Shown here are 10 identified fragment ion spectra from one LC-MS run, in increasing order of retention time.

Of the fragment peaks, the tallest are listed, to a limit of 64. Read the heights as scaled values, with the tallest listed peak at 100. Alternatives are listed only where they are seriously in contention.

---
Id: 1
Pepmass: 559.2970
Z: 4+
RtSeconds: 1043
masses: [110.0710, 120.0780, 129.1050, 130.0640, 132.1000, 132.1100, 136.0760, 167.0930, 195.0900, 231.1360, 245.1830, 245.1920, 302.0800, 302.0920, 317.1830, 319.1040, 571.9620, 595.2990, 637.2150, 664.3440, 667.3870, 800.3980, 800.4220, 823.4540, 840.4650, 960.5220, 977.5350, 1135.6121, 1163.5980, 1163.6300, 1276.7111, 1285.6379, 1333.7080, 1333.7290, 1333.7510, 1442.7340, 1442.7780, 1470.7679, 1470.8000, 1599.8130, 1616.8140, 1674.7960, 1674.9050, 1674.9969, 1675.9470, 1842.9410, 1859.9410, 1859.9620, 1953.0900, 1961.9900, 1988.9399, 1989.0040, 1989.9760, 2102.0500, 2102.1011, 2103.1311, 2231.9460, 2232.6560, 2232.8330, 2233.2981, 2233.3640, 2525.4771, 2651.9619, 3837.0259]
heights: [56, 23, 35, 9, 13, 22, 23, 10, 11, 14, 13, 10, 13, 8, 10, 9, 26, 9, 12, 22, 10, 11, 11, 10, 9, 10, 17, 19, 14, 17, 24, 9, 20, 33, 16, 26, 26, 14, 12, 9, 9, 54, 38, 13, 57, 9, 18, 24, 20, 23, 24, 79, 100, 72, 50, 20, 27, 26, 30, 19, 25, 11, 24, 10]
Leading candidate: GRKRNVEHWIGHENFELI - secure
Mods: none | Share of listed intensity explained: 34%
Peak assignments: 110.07 -> H immonium | 120.08 -> F immonium | 132.10 -> y1 | 245.18 -> y2 | 571.96 -> b14^3+ | 667.39 -> b11^2+ | 800.42 -> b13^2+ | 823.45 -> b7-NH3 | 840.47 -> b7 | 960.52 -> b8-NH3 | 977.54 -> b8 | 1135.61 -> a9 | 1163.63 -> b9 | 1276.71 -> b10 | 1333.73 -> b11 | 1442.78 -> a12 | 1470.77 -> b12 | 1599.81 -> b13 | 1842.94 -> b15-H2O | 1961.99 -> a16 | 1989.98 -> b16 | 2103.13 -> b17

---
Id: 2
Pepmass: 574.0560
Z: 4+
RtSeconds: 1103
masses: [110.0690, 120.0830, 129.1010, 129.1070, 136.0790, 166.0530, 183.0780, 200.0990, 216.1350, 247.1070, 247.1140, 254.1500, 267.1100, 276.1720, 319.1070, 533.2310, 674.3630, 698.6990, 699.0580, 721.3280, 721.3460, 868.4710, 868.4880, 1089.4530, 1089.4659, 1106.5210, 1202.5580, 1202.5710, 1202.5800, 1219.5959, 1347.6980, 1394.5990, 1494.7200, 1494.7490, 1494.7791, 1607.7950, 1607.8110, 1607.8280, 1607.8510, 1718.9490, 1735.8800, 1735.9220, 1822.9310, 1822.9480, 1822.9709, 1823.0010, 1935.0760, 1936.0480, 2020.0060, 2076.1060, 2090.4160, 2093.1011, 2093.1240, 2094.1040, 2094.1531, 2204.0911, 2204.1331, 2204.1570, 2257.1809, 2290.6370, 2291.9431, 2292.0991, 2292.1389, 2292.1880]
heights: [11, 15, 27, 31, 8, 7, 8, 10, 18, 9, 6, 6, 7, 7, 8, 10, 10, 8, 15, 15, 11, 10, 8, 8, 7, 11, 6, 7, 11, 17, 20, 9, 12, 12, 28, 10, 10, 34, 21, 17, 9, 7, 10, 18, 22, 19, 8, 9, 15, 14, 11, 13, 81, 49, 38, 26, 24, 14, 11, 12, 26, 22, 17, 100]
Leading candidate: AQGTLSKIFKLGGRDSRSGSPM - secure
Mods: none | Share of listed intensity explained: 31%
Peak assignments: 120.08 -> F immonium | 183.08 -> b2-NH3 | 200.10 -> b2 | 247.11 -> y2 | 674.36 -> y13^2+ | 698.70 -> y20^3+ | 721.33 -> y7 | 868.47 -> y16^2+ | 1089.47 -> y11-NH3 | 1106.52 -> y11 | 1202.56 -> y12-NH3 | 1219.60 -> y12 | 1347.70 -> y13 | 1494.75 -> y14 | 1607.83 -> y15 | 1718.95 -> y16-NH3 | 1735.92 -> y16 | 1822.95 -> y17 | 1936.05 -> y18 | 2020.01 -> y19-NH3 | 2076.11 -> y20-H2O | 2094.10 -> y20 | 2204.16 -> y21-H2O

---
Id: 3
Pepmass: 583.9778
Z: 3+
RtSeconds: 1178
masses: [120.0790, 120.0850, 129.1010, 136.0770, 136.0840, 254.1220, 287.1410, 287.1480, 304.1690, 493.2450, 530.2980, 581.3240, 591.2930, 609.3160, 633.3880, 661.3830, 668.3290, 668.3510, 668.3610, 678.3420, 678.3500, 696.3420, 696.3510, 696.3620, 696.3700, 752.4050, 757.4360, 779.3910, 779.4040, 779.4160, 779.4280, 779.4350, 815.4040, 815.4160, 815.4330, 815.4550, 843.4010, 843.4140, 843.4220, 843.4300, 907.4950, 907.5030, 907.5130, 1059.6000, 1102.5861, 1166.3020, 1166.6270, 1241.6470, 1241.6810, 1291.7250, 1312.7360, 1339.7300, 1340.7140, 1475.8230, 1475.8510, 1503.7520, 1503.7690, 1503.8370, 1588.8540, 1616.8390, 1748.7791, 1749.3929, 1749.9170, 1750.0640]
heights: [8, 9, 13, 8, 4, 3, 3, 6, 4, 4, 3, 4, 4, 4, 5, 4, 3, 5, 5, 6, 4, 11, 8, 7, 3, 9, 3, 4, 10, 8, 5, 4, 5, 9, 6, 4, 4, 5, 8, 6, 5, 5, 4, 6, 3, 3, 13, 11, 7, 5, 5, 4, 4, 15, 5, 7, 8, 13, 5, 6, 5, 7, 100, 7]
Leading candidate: FRAFSSFKNRVYLD - secure
Mods: none | Share of listed intensity explained: 49%
Peak assignments: 120.08 -> F immonium | 136.08 -> Y immonium | 287.15 -> b2-NH3 | 304.17 -> b2 | 581.32 -> a5 | 591.29 -> b5-H2O | 609.32 -> b5 | 668.35 -> a6 | 678.34 -> b6-H2O | 696.34 -> b6 | 752.41 -> b12^2+ | 779.40 -> y6 | 815.42 -> a7 | 843.41 -> b7 | 907.50 -> y7 | 1241.65 -> b10 | 1312.74 -> a11 | 1340.71 -> b11 | 1503.77 -> b12 | 1588.85 -> a13 | 1616.84 -> b13 | 1749.92 -> prec

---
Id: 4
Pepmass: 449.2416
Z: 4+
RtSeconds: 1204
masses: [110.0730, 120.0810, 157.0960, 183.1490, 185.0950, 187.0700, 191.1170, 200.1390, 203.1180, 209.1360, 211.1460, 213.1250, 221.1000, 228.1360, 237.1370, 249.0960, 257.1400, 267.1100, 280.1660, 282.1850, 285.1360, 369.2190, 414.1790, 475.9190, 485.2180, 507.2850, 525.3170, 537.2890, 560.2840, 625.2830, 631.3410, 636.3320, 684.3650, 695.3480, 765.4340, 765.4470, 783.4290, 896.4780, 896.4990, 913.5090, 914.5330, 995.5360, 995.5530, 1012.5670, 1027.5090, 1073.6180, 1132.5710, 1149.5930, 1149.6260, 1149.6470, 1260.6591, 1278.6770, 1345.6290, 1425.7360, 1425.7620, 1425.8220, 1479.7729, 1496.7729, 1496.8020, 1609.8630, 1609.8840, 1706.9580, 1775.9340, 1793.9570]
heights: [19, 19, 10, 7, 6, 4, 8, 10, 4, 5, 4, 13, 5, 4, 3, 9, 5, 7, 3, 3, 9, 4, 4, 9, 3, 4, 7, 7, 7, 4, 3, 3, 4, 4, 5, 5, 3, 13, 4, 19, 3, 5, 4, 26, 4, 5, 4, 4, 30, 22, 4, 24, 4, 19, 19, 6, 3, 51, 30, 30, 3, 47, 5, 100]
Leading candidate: SPLAFEHVMTRGVRPP - secure
Mods: none | Share of listed intensity explained: 74%
Peak assignments: 110.07 -> H immonium | 120.08 -> F immonium | 157.10 -> a2 | 183.15 -> int. PL-CO | 185.10 -> b2 | 209.14 -> int. HV-CO | 211.15 -> int. PL | 213.13 -> y2 | 237.14 -> int. HV | 249.10 -> int. EH-H2O | 267.11 -> int. EH | 280.17 -> b3-H2O | 282.19 -> int. PLA | 369.22 -> b4 | 414.18 -> int. FEH | 475.92 -> b13^3+ | 485.22 -> int. AFEH | 525.32 -> y5 | 537.29 -> y14^3+ | 560.28 -> b15^3+ | 631.34 -> y11-NH3^2+ | 695.35 -> int. PLAFEH | 765.43 -> y7-NH3 | 896.48 -> y8-NH3 | 913.51 -> y8 | 995.55 -> y9-NH3 | 1012.57 -> y9 | 1132.57 -> y10-NH3 | 1149.63 -> y10 | 1260.66 -> y11-H2O | 1278.68 -> y11 | 1425.74 -> b13 | 1479.77 -> y13-NH3 | 1496.77 -> y13 | 1609.86 -> y14 | 1706.96 -> y15 | 1793.96 -> prec

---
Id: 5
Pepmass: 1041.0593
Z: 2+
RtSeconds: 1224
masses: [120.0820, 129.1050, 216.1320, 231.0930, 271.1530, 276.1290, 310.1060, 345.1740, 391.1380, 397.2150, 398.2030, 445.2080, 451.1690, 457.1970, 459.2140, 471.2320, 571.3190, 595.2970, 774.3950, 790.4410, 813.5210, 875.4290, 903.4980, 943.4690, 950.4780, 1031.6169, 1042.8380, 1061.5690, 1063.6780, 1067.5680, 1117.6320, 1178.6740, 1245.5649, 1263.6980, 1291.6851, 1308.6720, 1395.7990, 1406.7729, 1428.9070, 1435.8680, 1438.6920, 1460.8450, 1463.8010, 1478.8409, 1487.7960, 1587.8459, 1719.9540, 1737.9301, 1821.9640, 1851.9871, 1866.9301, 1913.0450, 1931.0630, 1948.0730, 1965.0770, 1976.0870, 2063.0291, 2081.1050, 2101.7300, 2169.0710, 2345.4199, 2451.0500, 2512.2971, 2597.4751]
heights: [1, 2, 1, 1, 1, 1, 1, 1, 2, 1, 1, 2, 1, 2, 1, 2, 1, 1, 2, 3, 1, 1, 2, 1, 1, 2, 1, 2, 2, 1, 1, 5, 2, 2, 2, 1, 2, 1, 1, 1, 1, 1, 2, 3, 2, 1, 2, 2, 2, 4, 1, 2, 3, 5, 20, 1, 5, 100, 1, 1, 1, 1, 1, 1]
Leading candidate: VENQFREFKLSKVWRD - probable
Mods: none | Share of listed intensity explained: 68%
Peak assignments: 120.08 -> F immonium | 459.21 -> y3-NH3 | 471.23 -> b4 | 774.40 -> b6 | 790.44 -> y6 | 903.50 -> y7 | 1031.62 -> y8 | 1178.67 -> y9 | 1263.70 -> a10 | 1291.69 -> b10 | 1463.80 -> y11 | 1587.85 -> b13-H2O | 1931.06 -> b15-NH3 | 1948.07 -> b15 | 1965.08 -> y15-NH3 | 2081.11 -> prec

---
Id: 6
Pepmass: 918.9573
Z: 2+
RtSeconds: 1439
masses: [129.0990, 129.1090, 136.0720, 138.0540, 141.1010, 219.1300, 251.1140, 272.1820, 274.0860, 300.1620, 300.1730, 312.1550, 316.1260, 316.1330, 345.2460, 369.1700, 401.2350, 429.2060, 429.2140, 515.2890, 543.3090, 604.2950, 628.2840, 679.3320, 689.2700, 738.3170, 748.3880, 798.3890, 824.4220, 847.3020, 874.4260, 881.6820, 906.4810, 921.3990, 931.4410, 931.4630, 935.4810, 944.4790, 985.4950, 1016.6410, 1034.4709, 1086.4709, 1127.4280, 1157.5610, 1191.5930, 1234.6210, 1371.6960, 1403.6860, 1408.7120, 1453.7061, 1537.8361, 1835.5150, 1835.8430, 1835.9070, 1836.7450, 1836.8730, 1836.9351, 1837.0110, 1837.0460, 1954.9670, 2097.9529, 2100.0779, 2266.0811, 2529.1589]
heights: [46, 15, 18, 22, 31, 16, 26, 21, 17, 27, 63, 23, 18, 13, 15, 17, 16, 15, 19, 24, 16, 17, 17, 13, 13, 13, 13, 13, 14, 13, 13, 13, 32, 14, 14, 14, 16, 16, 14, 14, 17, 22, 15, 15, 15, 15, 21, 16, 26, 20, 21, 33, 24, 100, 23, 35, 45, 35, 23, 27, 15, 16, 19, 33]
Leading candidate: IWELLNHAQEHFGKD - probable
Mods: none | Share of listed intensity explained: 19%
Peak assignments: 272.18 -> a2 | 300.17 -> b2 | 401.24 -> a3 | 429.21 -> b3 | 906.48 -> b7 | 931.44 -> y8 | 1234.62 -> b10 | 1371.70 -> b11 | 1408.71 -> y12 | 1836.94 -> prec

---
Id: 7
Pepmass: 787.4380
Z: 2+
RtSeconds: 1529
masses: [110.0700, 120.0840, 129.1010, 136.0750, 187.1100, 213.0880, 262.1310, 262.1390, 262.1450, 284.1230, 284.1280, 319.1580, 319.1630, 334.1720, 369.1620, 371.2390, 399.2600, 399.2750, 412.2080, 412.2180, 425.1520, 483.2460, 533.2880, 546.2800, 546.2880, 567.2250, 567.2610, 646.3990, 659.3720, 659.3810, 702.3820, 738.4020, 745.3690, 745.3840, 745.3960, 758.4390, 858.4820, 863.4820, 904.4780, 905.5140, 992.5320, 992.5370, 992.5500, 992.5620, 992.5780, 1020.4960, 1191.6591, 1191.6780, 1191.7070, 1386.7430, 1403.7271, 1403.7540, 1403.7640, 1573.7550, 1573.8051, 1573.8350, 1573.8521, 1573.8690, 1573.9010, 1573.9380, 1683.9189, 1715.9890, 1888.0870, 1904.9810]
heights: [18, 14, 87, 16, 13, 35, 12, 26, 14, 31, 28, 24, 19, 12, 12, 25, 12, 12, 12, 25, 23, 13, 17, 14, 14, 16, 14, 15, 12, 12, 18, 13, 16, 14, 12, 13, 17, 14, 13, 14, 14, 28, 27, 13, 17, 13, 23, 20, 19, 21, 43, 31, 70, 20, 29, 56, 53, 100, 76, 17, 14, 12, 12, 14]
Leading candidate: VAPDAKSFVLNLGKD - probable
Mods: none | Share of listed intensity explained: 18%
Peak assignments: 262.14 -> y2 | 319.16 -> y3 | 546.29 -> y5 | 659.37 -> y6 | 702.38 -> y13^2+ | 758.44 -> y7 | 905.51 -> y8 | 992.54 -> y9 | 1191.68 -> y11 | 1386.74 -> y13-NH3 | 1403.75 -> y13 | 1573.85 -> prec

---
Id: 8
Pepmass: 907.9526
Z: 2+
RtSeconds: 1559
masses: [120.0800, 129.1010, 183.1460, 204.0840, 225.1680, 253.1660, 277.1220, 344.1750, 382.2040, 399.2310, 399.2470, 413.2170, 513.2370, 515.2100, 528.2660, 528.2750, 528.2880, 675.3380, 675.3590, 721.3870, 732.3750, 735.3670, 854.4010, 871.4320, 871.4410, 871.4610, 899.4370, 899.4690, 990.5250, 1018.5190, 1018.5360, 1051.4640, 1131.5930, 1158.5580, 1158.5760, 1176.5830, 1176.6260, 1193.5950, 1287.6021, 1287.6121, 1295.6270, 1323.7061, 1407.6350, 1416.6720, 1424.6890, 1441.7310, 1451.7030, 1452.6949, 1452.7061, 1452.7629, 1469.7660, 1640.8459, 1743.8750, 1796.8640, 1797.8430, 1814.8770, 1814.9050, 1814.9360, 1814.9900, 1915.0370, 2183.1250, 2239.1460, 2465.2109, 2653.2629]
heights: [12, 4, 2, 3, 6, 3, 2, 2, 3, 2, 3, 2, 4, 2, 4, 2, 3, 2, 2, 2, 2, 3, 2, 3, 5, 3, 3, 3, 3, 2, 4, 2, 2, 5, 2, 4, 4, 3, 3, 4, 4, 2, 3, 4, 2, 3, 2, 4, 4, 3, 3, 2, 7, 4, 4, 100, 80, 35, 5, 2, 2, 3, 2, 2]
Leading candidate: RLEEFGRFASFEAQGA - probable
Mods: none | Share of listed intensity explained: 41%
Peak assignments: 120.08 -> F immonium | 253.17 -> b2-NH3 | 382.20 -> b3-NH3 | 399.23 -> b3 | 528.28 -> b4 | 675.34 -> b5 | 732.38 -> b6 | 735.37 -> b12^2+ | 854.40 -> b15-H2O^2+ | 871.44 -> b7-NH3 | 899.44 -> prec-NH3^2+ | 1018.52 -> b8-NH3 | 1176.58 -> b10-NH3 | 1193.60 -> b10 | 1287.61 -> y12 | 1416.67 -> y13 | 1441.73 -> a12 | 1451.70 -> b12-H2O | 1452.69 -> b12-NH3 | 1469.77 -> b12 | 1814.88 -> prec

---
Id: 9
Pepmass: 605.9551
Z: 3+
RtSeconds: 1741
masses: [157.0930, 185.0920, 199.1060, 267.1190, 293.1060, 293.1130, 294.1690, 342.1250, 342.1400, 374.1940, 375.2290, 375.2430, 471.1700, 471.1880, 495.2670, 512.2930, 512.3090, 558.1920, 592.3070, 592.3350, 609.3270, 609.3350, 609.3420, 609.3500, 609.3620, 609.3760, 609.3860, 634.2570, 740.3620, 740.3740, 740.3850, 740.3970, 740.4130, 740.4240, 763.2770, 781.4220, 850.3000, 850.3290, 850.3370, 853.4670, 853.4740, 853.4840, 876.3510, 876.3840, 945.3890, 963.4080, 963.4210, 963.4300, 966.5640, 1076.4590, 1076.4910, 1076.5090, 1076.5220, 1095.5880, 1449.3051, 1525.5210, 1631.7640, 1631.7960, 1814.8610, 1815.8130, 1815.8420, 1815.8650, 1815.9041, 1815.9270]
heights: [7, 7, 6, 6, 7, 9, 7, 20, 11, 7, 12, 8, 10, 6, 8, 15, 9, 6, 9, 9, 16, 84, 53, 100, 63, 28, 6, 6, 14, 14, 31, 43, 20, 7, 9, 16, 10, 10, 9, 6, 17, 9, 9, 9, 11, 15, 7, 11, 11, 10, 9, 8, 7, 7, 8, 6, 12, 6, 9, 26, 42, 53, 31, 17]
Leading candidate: SPEDEYELLMPHRIS - secure
Mods: none | Share of listed intensity explained: 35%
Peak assignments: 157.09 -> a2 | 185.09 -> b2 | 342.13 -> int. PED | 375.23 -> y3 | 471.17 -> int. PEDE | 495.27 -> y4-NH3 | 512.29 -> y4 | 558.19 -> b5 | 592.31 -> y5-NH3 | 609.35 -> y5 | 740.39 -> y6 | 763.28 -> int. PEDEYE | 850.30 -> b7 | 853.47 -> y7 | 945.39 -> b8-H2O | 963.41 -> b8 | 966.56 -> y8 | 1076.49 -> b9 | 1095.59 -> y9 | 1631.76 -> y13 | 1815.87 -> prec

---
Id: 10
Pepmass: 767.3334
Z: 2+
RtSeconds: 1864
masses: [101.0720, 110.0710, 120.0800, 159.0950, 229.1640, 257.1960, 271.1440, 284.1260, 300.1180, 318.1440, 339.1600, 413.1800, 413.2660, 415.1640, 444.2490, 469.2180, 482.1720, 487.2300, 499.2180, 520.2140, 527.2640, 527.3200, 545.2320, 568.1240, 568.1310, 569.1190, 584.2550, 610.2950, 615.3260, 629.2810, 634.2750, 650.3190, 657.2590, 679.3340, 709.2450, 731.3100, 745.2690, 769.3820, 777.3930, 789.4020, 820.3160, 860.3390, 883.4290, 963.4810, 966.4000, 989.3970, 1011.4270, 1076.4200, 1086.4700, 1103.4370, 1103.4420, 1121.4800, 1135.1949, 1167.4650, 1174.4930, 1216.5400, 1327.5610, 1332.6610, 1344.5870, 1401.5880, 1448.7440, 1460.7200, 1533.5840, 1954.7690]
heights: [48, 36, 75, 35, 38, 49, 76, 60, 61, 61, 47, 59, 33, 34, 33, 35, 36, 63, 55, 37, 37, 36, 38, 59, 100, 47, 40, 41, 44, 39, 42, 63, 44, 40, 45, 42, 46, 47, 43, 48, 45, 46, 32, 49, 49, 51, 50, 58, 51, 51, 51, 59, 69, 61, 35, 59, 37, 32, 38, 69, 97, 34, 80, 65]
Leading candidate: GPEWGGFEENIQGGG - secure
Mods: none | Share of listed intensity explained: 25%
Peak assignments: 101.07 -> Q immonium | 120.08 -> F immonium | 284.13 -> b3 | 318.14 -> y4 | 413.18 -> int. PEW | 584.26 -> b6 | 657.26 -> y7-NH3 | 731.31 -> b7 | 860.34 -> b8 | 989.40 -> b9 | 1103.44 -> b10 | 1216.54 -> b11 | 1327.56 -> b12-NH3 | 1344.59 -> b12 | 1401.59 -> b13

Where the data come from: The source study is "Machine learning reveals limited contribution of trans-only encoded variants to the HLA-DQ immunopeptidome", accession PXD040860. organism=Homo sapiens. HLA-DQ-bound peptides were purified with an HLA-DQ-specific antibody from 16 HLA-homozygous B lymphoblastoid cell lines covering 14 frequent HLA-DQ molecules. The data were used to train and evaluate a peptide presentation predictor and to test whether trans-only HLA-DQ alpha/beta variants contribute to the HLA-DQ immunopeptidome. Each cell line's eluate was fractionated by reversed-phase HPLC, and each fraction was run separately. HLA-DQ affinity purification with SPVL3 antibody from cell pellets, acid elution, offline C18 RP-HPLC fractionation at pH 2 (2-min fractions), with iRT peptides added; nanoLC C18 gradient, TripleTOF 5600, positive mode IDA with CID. Was there a digestion step? No, the peptides were measured without protease treatment. Spectrometer: TripleTOF 5600.